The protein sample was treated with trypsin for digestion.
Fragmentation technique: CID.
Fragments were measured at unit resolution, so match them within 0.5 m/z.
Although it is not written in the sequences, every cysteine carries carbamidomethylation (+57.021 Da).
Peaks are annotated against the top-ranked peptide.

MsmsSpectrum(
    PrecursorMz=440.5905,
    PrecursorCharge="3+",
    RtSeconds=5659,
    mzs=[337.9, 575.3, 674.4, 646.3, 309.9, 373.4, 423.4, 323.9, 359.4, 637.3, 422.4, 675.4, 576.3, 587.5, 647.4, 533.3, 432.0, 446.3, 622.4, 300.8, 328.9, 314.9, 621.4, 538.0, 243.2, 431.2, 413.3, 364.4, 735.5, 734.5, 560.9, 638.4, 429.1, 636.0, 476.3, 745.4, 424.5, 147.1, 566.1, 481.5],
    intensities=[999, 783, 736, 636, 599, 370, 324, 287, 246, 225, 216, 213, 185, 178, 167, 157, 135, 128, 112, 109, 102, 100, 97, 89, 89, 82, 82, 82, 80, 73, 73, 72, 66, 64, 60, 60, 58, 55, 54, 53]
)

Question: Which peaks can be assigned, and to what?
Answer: 147.1: y1 +K, 359.4: y3 +LV, 446.3: y4 +S, 575.3: y5 +E, 674.4: y6 +V, 337.9: y6(2+), 560.9: y10(2+), 476.3: b4, 533.3: b5 +G, 646.3: b6 +I, 323.9: b6(2+), 745.4: b7 +V, 373.4: b7(2+), 481.5: b9(2+) +ES, 538.0: b10(2+) +L, 587.5: b11(2+) +V, 328.9: y6-H2O(2+), 314.9: b6-H2O(2+), 364.4: b7-H2O(2+), 576.3: y5 iso1, 647.4: b6 iso1, 675.4: y6 iso1

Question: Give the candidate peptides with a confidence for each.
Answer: AKFEGIVESLVK
Confidence in the match: high, 99%
Competing matches: -

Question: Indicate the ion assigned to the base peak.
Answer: The ion y6(2+) gives the peak at m/z 337.9; it corresponds to the last 6 residues (VESLVK), charge 2+.

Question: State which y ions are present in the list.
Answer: y1, y3, y4, y5, y6 and y10.